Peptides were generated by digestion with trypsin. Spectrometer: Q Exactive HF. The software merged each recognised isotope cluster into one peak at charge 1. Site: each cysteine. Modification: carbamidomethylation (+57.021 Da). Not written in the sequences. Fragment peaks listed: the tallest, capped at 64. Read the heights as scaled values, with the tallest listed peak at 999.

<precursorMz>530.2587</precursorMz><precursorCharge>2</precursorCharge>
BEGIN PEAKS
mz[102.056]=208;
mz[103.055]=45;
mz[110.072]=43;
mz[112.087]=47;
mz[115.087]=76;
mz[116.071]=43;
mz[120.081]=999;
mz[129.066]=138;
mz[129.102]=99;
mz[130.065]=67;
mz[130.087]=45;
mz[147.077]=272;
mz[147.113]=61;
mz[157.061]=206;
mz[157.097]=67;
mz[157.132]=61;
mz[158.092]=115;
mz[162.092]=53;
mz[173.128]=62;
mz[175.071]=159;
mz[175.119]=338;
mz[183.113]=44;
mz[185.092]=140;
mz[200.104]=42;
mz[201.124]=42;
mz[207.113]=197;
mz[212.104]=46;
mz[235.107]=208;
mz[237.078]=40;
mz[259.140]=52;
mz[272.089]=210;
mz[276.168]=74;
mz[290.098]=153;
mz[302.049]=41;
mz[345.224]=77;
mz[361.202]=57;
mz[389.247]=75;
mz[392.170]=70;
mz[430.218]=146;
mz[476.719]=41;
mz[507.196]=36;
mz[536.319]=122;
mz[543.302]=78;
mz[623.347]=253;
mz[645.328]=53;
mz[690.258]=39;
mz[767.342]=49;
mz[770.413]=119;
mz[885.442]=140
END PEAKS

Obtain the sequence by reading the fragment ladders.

The precursor is at m/z 530.2587, its charge is 2+, and its neutral mass is 1058.503 Da.

y series (read from the C-terminus; start 19.018, water plus a proton):
y1 175.119: +156.101 = R
y2 276.168: +101.049 = T
y3 389.247: +113.079 = L/I
y4 536.319: +147.072 = F
y5 623.347: +87.028 = S
y6 770.413: +147.066 = F
y7 885.442: +115.029 = D
Delta (MH+ - last y): 174.07 = tentatively S + S

The b ions, taken from the N-terminus, build up from a proton (1.007):
b2 175.071: +174.064 = tentatively S + S
b3 290.098: +115.027 = D

Together the steps give [gap 174.064]DFSFLTR, with each open stretch written as its mass. Read L as L or I.

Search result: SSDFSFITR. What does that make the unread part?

- SS: calculated 174.064, observed 174.064
Its calculated mass is 1058.503 Da, and the precursor gives 1058.503.

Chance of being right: 0.99
Fragment ions: 175.119: y(1), 276.168: y(2), 389.247: y(3), 536.319: y(4), 623.347: y(5), 770.413: y(6), 885.442: y(7), 175.071: b(2), 290.098: b(3), 158.092: y(1)-NH3, 259.140: y(2)-NH3, 157.061: b(2)-H2O, 272.089: b(3)-H2O, 147.077: a(2), 207.113: internal FS-CO, 235.107: internal FS, 112.087: imm R-NH3, 120.081: imm F